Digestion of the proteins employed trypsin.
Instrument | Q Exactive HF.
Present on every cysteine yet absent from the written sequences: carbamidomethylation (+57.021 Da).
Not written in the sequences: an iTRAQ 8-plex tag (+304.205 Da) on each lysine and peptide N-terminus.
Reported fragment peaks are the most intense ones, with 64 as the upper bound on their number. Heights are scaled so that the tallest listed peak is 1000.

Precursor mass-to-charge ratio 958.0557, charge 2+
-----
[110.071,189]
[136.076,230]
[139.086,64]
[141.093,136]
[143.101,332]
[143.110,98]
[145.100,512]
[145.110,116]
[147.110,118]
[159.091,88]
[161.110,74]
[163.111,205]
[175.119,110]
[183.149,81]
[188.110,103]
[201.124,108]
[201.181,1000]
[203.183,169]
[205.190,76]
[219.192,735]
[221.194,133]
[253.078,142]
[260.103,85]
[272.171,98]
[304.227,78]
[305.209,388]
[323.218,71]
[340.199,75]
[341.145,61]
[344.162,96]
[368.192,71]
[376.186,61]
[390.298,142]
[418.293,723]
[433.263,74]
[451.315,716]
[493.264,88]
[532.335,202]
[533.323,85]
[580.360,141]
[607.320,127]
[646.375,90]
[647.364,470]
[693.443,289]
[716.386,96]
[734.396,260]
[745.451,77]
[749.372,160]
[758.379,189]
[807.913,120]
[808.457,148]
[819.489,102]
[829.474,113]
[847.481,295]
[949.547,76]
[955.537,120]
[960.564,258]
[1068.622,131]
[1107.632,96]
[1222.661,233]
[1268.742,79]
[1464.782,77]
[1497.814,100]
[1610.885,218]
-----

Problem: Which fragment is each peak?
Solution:
- 451.315: y1
- 580.360: y2
- 693.443: y3
- 955.537: y5
- 1068.622: y6
- 1268.742: y8
- 1497.814: y10
- 418.293: b1
- 532.335: b2
- 647.364: b3
- 734.396: b4
- 847.481: b5
- 960.564: b6
- 1107.632: b7
- 1222.661: b8
- 1464.782: b10
- 716.386: b4-H2O
- 829.474: b5-H2O
- 390.298: a1
- 819.489: a5
- 376.186: LFD internal

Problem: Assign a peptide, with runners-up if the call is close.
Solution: INDSILFDLEK
Certainty: 99%

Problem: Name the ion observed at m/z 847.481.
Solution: The ion b5 accounts for m/z 847.481: the first 5 residues (INDSI), charge 1+.

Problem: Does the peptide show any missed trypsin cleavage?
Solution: There are none.